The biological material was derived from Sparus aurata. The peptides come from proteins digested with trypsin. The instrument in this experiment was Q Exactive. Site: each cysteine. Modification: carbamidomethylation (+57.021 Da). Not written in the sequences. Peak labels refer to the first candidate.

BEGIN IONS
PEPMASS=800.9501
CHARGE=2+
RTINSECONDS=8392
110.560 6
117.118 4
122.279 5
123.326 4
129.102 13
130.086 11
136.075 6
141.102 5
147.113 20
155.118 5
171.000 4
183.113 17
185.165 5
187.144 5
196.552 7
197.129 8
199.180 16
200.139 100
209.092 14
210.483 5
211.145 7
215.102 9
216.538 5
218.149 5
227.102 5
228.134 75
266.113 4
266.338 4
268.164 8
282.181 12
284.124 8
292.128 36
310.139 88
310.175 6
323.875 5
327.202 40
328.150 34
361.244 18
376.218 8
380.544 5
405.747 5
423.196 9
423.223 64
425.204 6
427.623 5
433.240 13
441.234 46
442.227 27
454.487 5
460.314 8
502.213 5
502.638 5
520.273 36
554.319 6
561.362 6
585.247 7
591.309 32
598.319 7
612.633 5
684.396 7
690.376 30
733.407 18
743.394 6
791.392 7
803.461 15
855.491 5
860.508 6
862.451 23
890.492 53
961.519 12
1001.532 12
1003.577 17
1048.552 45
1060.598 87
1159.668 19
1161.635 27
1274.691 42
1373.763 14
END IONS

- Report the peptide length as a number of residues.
  The peptide has 17 residues.

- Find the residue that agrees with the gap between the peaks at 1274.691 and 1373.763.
  The step is 99.072; valine (V) has residue mass 99.068 and matches it.

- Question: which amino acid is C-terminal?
  Lysine, i.e. K.

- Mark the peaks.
  y1 147.113; y2 218.149; y4 376.218; y5 433.240; y6 520.273; y7 591.309; y8 690.376; y9 803.461; y10 890.492; y11 1003.577; y12 1060.598; y13 1159.668; y14 1274.691; y15 1373.763; b2 228.134; b3 327.202; b4 442.227; b6 598.319; y1-H2O 129.102; y1-NH3 130.086; b3-NH3 310.175; b4-NH3 425.204; a2 200.139; VD internal 215.102

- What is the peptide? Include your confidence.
  NLVDVGLSLVASGGTAK
Estimated confidence: 99%

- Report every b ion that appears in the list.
  b2, b3, b4 and b6.

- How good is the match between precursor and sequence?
  The calculated m/z equals 800.9489; accordingly, the error equals +1.5 ppm.

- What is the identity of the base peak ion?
  m/z 200.139 is assigned as a2, that is, the first 2 residues (NL), charge 1+, minus CO.